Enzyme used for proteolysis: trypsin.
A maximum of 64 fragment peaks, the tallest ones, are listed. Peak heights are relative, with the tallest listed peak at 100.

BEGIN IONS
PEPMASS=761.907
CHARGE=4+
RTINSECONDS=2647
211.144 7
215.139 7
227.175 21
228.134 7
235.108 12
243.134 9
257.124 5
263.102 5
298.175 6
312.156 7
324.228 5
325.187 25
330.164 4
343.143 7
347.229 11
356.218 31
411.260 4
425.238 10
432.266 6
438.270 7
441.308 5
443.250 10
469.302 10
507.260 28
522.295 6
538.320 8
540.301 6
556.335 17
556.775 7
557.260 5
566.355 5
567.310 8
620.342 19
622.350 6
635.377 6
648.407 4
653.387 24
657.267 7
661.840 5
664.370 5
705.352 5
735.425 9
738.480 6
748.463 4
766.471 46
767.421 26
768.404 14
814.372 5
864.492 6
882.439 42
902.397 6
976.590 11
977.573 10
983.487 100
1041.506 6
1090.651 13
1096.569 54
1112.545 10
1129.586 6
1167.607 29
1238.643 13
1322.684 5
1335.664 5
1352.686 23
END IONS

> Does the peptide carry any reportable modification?
Yes. On the peptide: carbamidomethylation on C13 and carbamidomethylation on C24.

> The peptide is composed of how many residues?
Residue count: 27.

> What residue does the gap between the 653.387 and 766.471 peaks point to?
The spacing of 113.084 matches leucine or isoleucine (L/I), whose residue mass is 113.084.

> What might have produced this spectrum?
LLEISPLPINIEC(cam)SINAAITDFLC(cam)SLK
P(correct): 99%

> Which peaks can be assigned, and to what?
int PL: 211.144
int IT: 215.139
b2: 227.175
int IN: 228.134
int DF-CO: 235.108
int LE: 243.134
int NAA: 257.124
int DF: 263.102
int ISP: 298.175
int EIS-H2O: 312.156
int LPI: 324.228
int PIN: 325.187
int EIS: 330.164
y3: 347.229
b3: 356.218
int ISPL: 411.260
int LPIN: 438.270
a4: 441.308
int LEIS: 443.250
b4: 469.302
y4: 507.260
b5-H2O: 538.320
b5: 556.335
int PINIE: 567.310
y5: 620.342
b6-H2O: 635.377
int PLPINI: 648.407
b6: 653.387
a7: 738.480
b7-H2O: 748.463
b7: 766.471
y7: 882.439
y8: 983.487
b10: 1090.651
y9: 1096.569
y10: 1167.607
y11: 1238.643
y12-NH3: 1335.664
y12: 1352.686

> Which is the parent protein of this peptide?
Pyridoxine 5'-phosphate synthase (pdxJ, A0A6F8EW83, Helicobacter pylori), residues 59 to 85.

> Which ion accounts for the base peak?
The peak at m/z 983.487 is the ion y8, which here means the last 8 residues (TDFLCSLK), charge 1+.

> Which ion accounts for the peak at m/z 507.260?
Ion: y4. m/z: 507.260. Corresponds to the last 4 residues (CSLK), charge 1+.

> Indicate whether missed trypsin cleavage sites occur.
The peptide contains none.